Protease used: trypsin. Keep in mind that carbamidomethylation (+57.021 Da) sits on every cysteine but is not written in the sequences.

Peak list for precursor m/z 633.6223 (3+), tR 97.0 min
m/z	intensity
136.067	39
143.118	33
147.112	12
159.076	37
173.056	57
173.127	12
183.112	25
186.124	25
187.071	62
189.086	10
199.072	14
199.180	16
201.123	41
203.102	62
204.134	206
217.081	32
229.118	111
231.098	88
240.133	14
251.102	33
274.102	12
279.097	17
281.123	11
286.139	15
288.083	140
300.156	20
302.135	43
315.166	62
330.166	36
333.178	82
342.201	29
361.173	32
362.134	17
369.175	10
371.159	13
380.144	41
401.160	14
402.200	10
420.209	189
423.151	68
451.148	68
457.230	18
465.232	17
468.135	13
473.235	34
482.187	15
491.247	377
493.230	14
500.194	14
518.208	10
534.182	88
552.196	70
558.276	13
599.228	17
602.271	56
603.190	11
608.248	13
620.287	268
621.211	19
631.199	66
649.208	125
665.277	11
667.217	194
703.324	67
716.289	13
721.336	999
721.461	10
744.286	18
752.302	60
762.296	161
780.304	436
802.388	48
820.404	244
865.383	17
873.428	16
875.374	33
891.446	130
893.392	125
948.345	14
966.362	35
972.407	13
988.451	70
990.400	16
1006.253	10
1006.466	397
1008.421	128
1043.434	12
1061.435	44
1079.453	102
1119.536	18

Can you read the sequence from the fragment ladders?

The precursor at m/z 633.6223, charge 3+, has a neutral mass of 1897.845 Da.

y ions, from the C-terminus, starting at water plus a proton (19.018):
y1 147.112: +128.094 = K
y2 204.134: +57.022 = G
y3 333.178: +129.044 = E
y4 420.209: +87.031 = S
y5 491.247: +71.038 = A
y6 620.287: +129.040 = E
y7 721.336: +101.049 = T
y8 820.404: +99.068 = V
y9 891.446: +71.042 = A
y10 1006.466: +115.020 = D
y11 1119.536: +113.070 = L/I
Intact peptide (MH+) less the final y ion: 779.32 = a gap of unknown composition

From the N-terminus, the b series, with one proton (1.007) as its origin:
b2 173.056: +172.049 = a mass that would fit D + G
b3 288.083: +115.027 = D
b4 451.148: +163.065 = Y
b5 552.196: +101.048 = T
b6 667.217: +115.021 = D
b7 780.304: +113.087 = L/I
b8 893.392: +113.088 = L/I
b9 1008.421: +115.029 = D
b10 1079.453: +71.032 = A

What the steps support is <gap 172.049>DYTDLLDAVTEASEGK; they leave the rest open. Mass does not tell L from I, so L stands for either.

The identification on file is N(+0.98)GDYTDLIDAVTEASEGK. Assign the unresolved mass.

172.049 Da is N(+0.98)G, whose residues add up to 172.048.
Total: 1897.843 Da calculated, 1897.845 Da from the precursor.

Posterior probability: 99%
Annotation: 147.112 is y1, 204.134 is y2, 333.178 is y3, 420.209 is y4, 491.247 is y5, 620.287 is y6, 721.336 is y7, 361.173 is y7(2+), 820.404 is y8, 891.446 is y9, 1006.466 is y10, 1119.536 is y11, 173.056 is b2, 288.083 is b3, 451.148 is b4, 552.196 is b5, 667.217 is b6, 780.304 is b7, 893.392 is b8, 1008.421 is b9, 1079.453 is b10, 186.124 is y2-18, 315.166 is y3-18, 402.200 is y4-18, 473.235 is y5-18, 602.271 is y6-18, 302.135 is y6-17(2+), 703.324 is y7-18, 802.388 is y8-18, 873.428 is y9-18, 988.451 is y10-18, 534.182 is b5-18, 649.208 is b6-18, 762.296 is b7-18, 875.374 is b8-18, 990.400 is b9-18, 1061.435 is b10-18, 423.151 is a4, 159.076 is internal AS, 173.127 is internal VT-28, 183.112 is internal VT-18, 187.071 is internal DA, 189.086 is internal TD-28, 199.072 is internal TD-18, 201.123 is internal VT, 203.102 is internal TE-28, 217.081 is internal TD, 229.118 is internal DL, 231.098 is internal TE, 251.102 is internal DY-28, 274.102 is internal SEG, 279.097 is internal DY, 286.139 is internal DAV, 300.156 is internal IDA, 330.166 is internal TDL, 342.201 is internal DLI, 362.134 is internal DYT-18, 380.144 is internal DYT, 457.230 is internal DLID, 493.230 is internal YTDL